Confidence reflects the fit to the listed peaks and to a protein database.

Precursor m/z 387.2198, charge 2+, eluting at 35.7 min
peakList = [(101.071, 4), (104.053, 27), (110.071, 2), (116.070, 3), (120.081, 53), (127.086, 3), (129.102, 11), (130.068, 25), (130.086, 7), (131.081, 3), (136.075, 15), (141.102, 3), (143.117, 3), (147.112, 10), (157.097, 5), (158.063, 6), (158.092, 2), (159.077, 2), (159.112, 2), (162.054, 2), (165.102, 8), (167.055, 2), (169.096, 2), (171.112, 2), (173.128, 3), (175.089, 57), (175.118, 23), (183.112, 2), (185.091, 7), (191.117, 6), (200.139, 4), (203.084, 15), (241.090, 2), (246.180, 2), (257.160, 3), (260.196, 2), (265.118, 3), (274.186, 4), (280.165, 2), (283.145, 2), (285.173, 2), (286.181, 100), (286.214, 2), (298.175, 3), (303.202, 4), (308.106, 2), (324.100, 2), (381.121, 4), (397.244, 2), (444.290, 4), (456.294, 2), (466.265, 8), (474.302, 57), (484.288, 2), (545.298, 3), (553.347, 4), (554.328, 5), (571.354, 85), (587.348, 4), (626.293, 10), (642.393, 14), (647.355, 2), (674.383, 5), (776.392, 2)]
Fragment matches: 104.053 immonium M; 141.102 int(AP-CO); 157.097 int(PS-CO); 158.092 y1-NH3; 169.096 int(AP); 175.089 a2; 175.118 y1; 185.091 int(PS); 203.084 b2; 257.160 y2-NH3; 274.186 y2; 280.165 int(PSL-H2O); 286.181 y5++; 298.175 int(PSL); 397.244 int(PSLV); 456.294 y4-H2O; 474.302 y4; 553.347 y5-H2O; 554.328 y5-NH3; 571.354 y5; 642.393 y6
Putative peptide: MAPSLVR, 0.99
Mass error: -1.9 ppm
Cleavages seen: 5 of 6
Species: Marchantia polymorpha
Residues whose order the peaks leave open: S4-L5

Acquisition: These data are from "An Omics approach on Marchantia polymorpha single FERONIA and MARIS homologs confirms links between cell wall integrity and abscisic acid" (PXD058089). Organism of origin: Marchantia polymorpha. Sample details: run type: fraction series; material: thallus with rhizoids; pooled conditions: Tak-1, Tak-2, Mpfer-1, Mpmri-1; extract: strong cation exchange fractionation; fraction: SCX fraction 8. The digestion used trypsin. The instrument was Q Exactive Plus, and the fragmentation method was HCD.